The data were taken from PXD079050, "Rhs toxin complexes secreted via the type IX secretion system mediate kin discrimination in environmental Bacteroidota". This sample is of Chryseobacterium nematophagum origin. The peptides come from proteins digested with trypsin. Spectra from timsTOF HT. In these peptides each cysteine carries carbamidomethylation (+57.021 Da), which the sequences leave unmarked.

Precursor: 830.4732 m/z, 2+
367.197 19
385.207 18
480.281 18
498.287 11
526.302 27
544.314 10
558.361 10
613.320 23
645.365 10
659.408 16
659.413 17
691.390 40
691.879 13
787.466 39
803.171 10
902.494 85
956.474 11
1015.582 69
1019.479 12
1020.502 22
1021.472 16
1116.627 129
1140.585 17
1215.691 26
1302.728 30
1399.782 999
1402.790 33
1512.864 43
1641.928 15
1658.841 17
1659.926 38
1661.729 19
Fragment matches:
558.361 → y5
659.408 → y6
787.466 → y7
902.494 → y8
1015.582 → y9
1116.627 → y10
1215.691 → y11
1302.728 → y12
1399.782 → y13
1512.864 → y14
544.314 → b5
645.365 → b6
691.390 → y13-H2O++
691.879 → y13-NH3++
526.302 → b5-H2O
1659.926 → precursor
385.207 → int PSVT
613.320 → int PSVTLD
Top candidate: FLPSVTLDQTNAIIK [almost certain, 99%]
Molecular formula: C76H126N18O23 | Precursor mass error: +4.5 ppm | Matched intensity: 87% | Bond coverage: 10 of 14 | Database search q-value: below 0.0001 | Observed mass: 1658.932 Da | Order taken from the database: N11-K15